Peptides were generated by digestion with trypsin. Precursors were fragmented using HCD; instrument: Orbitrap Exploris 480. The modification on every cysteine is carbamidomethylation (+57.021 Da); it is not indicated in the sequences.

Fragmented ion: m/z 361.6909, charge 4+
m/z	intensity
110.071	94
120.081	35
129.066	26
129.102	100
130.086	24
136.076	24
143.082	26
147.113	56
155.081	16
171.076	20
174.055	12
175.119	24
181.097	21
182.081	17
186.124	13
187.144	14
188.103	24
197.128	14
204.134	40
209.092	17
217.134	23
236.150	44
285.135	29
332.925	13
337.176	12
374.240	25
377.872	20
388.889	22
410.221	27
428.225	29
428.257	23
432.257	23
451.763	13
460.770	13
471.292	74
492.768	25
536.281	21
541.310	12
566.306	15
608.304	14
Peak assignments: {"y1": 147.113, "y2": 204.134, "y4": 374.240, "y5": 471.292, "y5++": 236.150, "y9++": 492.768, "y10++": 566.306, "y10+++": 377.872, "y11+++": 410.221, "y1-H2O": 129.102, "y1-NH3": 130.086, "y2-H2O": 186.124, "y9-CH4SO++": 460.770, "a2": 188.103, "int PG": 155.081, "int FH": 285.135, "imm. H": 110.071, "imm. F": 120.081}
Potential peptides: {"NTPFHTM[Oxidation]KPGLGK": "near certain"}
Theoretical neutral mass: 1442.7340 Da | Bond coverage: 7 of 12 | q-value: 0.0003 | Measured neutral mass: 1442.734 Da | Order not shown by the fragments: N1-T2, H5-K8, G10-L11